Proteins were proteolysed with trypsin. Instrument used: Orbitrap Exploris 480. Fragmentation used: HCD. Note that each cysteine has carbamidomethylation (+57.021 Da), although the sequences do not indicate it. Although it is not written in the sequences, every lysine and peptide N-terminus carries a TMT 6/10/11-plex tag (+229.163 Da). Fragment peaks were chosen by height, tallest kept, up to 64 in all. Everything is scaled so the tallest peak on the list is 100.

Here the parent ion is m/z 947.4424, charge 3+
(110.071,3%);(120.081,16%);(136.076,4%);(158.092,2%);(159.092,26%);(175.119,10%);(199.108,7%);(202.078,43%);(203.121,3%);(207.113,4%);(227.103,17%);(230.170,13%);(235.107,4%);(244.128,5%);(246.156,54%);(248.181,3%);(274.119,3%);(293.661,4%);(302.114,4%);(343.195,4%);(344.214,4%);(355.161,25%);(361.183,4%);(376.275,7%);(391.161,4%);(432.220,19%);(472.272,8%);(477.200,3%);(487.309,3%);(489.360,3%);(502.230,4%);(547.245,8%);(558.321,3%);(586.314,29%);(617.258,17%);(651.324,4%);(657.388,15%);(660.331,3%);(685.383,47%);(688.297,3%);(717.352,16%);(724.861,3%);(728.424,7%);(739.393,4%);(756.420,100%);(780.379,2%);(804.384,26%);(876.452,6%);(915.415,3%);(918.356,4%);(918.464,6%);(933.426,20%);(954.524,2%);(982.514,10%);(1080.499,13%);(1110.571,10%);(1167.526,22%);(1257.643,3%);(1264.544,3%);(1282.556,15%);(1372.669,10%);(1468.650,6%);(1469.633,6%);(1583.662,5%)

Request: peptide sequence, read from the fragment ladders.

With m/z 947.4424 and charge 3+, the precursor has a neutral mass of 2839.305 Da.

y ladder from the C-terminus, baseline water + proton = 19.018:
y1 175.119: +156.101 = R
y2 246.156: +71.037 = A
y3 361.183: +115.027 = D
y4 432.220: +71.037 = A
y5 547.245: +115.025 = D
y6 660.331: +113.086 = L/I
y7 717.352: +57.021 = G
y8 804.384: +87.032 = S
y9 933.426: +129.042 = E
y10 1080.499: +147.073 = F
y11 1167.526: +87.027 = S
y12 1282.556: +115.030 = D
y14 1583.662: +301.106 = perhaps D + W (order unknown)
From the final y ion to the full peptide (MH+): 1256.65 = a stretch that the mass alone does not identify

b ions: N-terminus first, starting mass one proton (1.007):
b1 344.214: +343.207 = N with the terminal +229.16
b2 472.272: +128.058 = Q
b3 586.314: +114.042 = N
b4 685.383: +99.069 = V
b5 756.420: +71.037 = A
b7 982.514: +226.094 = perhaps E + P (order unknown)
b8 1110.571: +128.057 = Q
b9 1257.643: +147.072 = F
b10 1372.669: +115.026 = D

Across the two ladders, b 1372.669 to the complement of y 1282.556: 186.09 = W

What the steps support is NQNVA<gap 226.094>QFDWDSFESGLDADAR; they leave the rest open. Read L as L or I.

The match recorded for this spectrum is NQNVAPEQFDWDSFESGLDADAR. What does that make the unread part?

226.094 = PE (calculated 226.095)
Whole peptide: calculated 2839.289 Da, measured 2839.305.

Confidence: fairly high
Matched peaks:
120.081,immonium F
158.092,y1-NH3
159.092,immonium W
175.119,y1
199.108,PE-CO internal
207.113,SF-CO internal
227.103,PE internal
230.170,intact tag
235.107,SF internal
246.156,y2
274.119,DW-CO internal
302.114,DW internal
344.214,b1
355.161,PEQ internal
361.183,y3
391.161,QFD internal
432.220,y4
472.272,b2
502.230,PEQF internal
547.245,y5
558.321,a3
586.314,b3
617.258,PEQFD internal
657.388,a4
660.331,y6
685.383,b4
717.352,y7
728.424,a5
739.393,b5-NH3
756.420,b5
804.384,y8
915.415,y9-H2O
933.426,y9
954.524,a7
982.514,b7
1080.499,y10
1110.571,b8
1167.526,y11
1257.643,b9
1264.544,y12-H2O
1282.556,y12
1372.669,b10
1583.662,y14